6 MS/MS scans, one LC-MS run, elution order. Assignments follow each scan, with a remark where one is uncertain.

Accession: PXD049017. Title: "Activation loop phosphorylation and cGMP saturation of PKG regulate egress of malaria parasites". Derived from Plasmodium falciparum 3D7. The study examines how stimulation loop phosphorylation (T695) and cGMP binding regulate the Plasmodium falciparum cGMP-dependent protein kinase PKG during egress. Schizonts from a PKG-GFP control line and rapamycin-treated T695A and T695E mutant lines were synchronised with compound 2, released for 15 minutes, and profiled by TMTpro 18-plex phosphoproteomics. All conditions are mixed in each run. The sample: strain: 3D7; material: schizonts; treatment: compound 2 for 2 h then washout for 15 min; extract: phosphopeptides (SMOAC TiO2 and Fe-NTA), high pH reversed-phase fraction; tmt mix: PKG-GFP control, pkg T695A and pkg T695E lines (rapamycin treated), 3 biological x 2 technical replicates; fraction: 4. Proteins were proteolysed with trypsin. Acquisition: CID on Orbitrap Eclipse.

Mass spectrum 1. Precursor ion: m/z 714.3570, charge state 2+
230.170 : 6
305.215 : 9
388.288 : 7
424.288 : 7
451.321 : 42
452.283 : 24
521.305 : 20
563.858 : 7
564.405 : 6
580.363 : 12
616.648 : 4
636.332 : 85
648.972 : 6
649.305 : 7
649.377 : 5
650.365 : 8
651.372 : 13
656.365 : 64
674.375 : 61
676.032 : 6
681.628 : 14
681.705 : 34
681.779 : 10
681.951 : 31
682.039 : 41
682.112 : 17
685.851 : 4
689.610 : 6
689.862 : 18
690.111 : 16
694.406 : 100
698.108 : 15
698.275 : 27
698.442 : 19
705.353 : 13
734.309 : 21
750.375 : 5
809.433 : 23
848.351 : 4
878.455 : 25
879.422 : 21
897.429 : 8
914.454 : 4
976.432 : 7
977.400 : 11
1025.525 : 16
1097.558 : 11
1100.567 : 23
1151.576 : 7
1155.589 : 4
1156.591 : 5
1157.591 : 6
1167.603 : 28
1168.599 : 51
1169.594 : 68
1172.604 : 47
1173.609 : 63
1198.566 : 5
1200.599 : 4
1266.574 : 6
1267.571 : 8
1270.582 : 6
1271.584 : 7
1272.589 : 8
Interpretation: [+304.2071]-GEY[+79.9663]GGEK[+304.2071]
Estimated confidence: fair, 80%
Annotated peaks: 451.321 -> y1, 580.363 -> y2, 694.406 -> y4, 734.309 -> b3, 848.351 -> b5, 977.400 -> b6, 705.353 -> p-H2O++, 305.215 -> whole tag

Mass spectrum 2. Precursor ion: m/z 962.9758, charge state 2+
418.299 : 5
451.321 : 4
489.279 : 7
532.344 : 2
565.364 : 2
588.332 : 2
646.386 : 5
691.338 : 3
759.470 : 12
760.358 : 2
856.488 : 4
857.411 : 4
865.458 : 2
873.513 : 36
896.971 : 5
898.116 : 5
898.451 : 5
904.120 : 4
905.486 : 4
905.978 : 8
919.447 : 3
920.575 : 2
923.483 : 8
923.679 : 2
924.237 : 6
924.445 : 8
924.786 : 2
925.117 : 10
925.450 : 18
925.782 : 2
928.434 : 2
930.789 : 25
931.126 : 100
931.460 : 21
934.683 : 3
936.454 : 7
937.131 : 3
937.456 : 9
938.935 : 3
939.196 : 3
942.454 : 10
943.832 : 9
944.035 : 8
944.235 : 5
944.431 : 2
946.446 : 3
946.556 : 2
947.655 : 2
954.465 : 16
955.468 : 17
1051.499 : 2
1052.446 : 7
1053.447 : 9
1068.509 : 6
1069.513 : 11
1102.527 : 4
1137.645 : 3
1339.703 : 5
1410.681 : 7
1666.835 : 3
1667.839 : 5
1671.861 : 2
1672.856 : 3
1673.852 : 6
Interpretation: [+304.2071]-INNINPPS[+79.9663]SDINSR
Estimated confidence: good, 90%
Could also be: [+304.2071]-INNINPPSS[+79.9663]DINSR - speculative, 10%
Positional isomers that this scan does not fully resolve.
Explained intensity: 23% | Order not shown by the fragments: P6-S8, S9-D10, I11-R14
Annotated peaks for the leading candidate: 489.279 -> y4, 691.338 -> y6, 1052.446 -> y9, 418.299 -> b1, 532.344 -> b2, 646.386 -> b3, 759.470 -> b4, 873.513 -> b5, 760.358 -> y7-H3PO4, 857.411 -> y8-H3PO4, 1068.509 -> y10-H3PO4, 856.488 -> b5-NH3, 954.465 -> p-NH3++, 1053.447 -> y9 M+1

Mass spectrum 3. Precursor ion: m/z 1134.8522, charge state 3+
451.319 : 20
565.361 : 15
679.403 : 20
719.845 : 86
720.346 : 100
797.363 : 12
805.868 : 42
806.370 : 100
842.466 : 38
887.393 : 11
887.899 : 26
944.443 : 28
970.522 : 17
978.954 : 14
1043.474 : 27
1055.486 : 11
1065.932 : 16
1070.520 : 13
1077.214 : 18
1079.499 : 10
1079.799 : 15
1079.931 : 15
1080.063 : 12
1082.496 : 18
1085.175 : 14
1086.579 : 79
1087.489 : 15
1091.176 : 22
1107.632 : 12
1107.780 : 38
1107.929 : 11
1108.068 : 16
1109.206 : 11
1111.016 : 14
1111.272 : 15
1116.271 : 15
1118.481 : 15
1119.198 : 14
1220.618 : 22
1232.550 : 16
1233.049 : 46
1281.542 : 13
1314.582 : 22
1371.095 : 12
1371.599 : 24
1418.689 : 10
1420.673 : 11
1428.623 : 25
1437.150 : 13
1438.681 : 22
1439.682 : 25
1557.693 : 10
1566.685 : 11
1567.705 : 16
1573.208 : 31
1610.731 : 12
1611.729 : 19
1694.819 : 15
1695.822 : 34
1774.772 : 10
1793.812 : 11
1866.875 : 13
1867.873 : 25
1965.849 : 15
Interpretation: [+304.2071]-ERQAQNEYDGDYIS[+79.9663]ESYQYNNK[+304.2071]
Estimated confidence: fair, 80%
Could also be: [+304.2071]-ERQAQNEYDGDYISES[+79.9663]YQYNNK[+304.2071] - speculative, 10%
Positional isomers that this scan does not fully resolve.
Annotated peaks for the leading candidate: 451.319 -> y1, 565.361 -> y2, 679.403 -> y3, 842.466 -> y4, 970.522 -> y5, 1220.618 -> y7, 1438.681 -> b9, 719.845 -> b9++, 1610.731 -> b11, 805.868 -> b11++, 887.393 -> b12++, 1418.689 -> y9-H3PO4, 1611.729 -> y10-H2O, 806.370 -> y10-H2O++, 1694.819 -> y11-H3PO4, 887.899 -> y11-H2O++, 1866.875 -> y13-H3PO4, 1420.673 -> b9-H2O, 797.363 -> b11-NH3++, 720.346 -> b9++ M+1, 1439.682 -> b9 M+1, 1867.873 -> y13-H3PO4 M+1

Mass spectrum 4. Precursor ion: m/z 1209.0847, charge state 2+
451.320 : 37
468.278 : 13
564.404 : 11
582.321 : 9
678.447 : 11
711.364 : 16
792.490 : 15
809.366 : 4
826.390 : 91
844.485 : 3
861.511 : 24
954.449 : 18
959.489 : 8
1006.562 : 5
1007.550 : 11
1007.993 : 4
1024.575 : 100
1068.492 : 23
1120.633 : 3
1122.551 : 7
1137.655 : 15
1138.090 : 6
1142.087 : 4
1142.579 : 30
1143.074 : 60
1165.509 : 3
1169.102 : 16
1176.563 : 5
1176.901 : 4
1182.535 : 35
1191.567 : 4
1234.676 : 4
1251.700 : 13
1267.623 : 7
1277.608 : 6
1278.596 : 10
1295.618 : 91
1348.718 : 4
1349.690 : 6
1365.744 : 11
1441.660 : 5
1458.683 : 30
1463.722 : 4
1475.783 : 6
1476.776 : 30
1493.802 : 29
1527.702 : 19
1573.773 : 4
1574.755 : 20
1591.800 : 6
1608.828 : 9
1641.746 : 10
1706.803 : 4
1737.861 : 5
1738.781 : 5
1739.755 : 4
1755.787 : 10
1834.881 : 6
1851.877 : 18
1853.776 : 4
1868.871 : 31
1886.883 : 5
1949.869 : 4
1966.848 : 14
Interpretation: [+304.2071]-YNEDQNNIYS[+79.9663]NNIK[+304.2071]
Estimated confidence: firm, 99%
Explained intensity: 76% | Order not shown by the fragments: none
Annotated peaks: 451.320 -> y1, 564.404 -> y2, 678.447 -> y3, 792.490 -> y4, 959.489 -> y5, 1122.551 -> y6, 1349.690 -> y8, 1463.722 -> y9, 1706.803 -> y11, 468.278 -> b1, 582.321 -> b2, 711.364 -> b3, 826.390 -> b4, 954.449 -> b5, 1068.492 -> b6, 1182.535 -> b7, 1295.618 -> b8, 1458.683 -> b9, 1853.776 -> b12, 1966.848 -> b13, 861.511 -> y5-H3PO4, 1024.575 -> y6-H3PO4, 1137.655 -> y7-H3PO4, 1251.700 -> y8-H3PO4, 1365.744 -> y9-H3PO4, 1493.802 -> y10-H3PO4, 1573.773 -> y10-H2O, 1574.755 -> y10-NH3, 1608.828 -> y11-H3PO4, 1737.861 -> y12-H3PO4, 809.366 -> b4-NH3, 1165.509 -> b7-NH3, 1277.608 -> b8-H2O, 1278.596 -> b8-NH3, 1441.660 -> b9-NH3, 1527.702 -> b10-H3PO4, 1641.746 -> b11-H3PO4, 1755.787 -> b12-H3PO4, 1868.871 -> b13-H3PO4, 1267.623 -> a8

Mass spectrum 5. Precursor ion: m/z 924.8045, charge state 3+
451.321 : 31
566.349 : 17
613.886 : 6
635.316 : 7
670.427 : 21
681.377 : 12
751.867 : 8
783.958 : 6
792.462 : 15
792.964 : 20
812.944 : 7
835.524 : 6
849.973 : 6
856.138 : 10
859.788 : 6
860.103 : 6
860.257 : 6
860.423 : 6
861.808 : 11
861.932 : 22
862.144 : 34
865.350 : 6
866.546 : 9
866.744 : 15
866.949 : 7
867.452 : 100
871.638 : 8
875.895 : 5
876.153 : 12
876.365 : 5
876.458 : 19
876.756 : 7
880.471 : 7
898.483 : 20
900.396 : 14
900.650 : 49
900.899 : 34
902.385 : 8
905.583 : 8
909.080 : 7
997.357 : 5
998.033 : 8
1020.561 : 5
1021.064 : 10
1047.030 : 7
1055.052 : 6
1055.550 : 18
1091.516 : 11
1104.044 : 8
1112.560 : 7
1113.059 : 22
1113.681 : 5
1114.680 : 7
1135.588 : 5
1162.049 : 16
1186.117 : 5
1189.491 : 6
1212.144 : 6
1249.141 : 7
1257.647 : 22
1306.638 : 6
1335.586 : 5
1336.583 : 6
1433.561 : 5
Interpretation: [+304.2071]-TC[+57.0215]S[+79.9663]NNIDEDILK[+304.2071]DDK[+304.2071]
Estimated confidence: fair, 70%
Could also be: [+304.2071]-T[+79.9663]C[+57.0215]SNNIDEDILK[+304.2071]DDK[+304.2071] - speculative, 30%
Positional isomers that this scan does not fully resolve.
Annotated peaks for the leading candidate: 451.321 -> y1, 566.349 -> y2, 681.377 -> y3, 1113.681 -> y4, 613.886 -> y5++, 670.427 -> y6++, 792.462 -> y8++, 849.973 -> y9++, 1020.561 -> y12++, 1189.491 -> b7, 1433.561 -> b9, 1104.044 -> b13++, 635.316 -> b3-H3PO4, 1091.516 -> b7-H3PO4, 1335.586 -> b9-H3PO4, 1055.052 -> b13-H3PO4++, 1112.560 -> b14-H3PO4++, 792.964 -> y8++ M+1, 1021.064 -> y12++ M+1, 1114.680 -> y4 M+1, 1336.583 -> b9-H3PO4 M+1

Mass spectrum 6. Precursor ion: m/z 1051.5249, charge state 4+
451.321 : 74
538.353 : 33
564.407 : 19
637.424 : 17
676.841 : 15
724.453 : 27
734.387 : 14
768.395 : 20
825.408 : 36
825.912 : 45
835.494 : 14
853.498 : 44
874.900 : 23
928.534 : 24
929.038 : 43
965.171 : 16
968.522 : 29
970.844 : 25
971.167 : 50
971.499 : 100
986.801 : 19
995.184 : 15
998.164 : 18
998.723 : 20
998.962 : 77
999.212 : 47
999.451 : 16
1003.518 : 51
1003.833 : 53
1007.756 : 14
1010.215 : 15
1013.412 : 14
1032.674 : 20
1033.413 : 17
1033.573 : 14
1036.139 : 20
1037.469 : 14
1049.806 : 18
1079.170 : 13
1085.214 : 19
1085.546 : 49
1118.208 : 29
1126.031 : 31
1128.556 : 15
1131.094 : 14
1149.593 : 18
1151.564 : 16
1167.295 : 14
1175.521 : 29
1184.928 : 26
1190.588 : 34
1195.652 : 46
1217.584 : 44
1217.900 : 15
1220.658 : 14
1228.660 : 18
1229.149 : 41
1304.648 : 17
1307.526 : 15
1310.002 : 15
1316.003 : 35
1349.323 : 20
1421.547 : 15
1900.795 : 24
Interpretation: [+304.2071]-INEEQYDRLS[+79.9663]DEEINDK[+304.2071]LDNLDESVSK[+304.2071]
Estimated confidence: good, 85%
Explained intensity: 26% | Order not shown by the fragments: I1-R8, L9-D11, E12-D16, K17-D19, N20-L21
Annotated peaks: 451.321 -> y1, 538.353 -> y2, 637.424 -> y3, 724.453 -> y4, 853.498 -> y5, 968.522 -> y6, 1195.652 -> y8, 928.534 -> y11++, 1228.660 -> y16++, 676.841 -> b8++, 835.494 -> y5-H2O, 825.408 -> b11-H3PO4++, 825.912 -> b11-H3PO4++ M+1, 929.038 -> y11++ M+1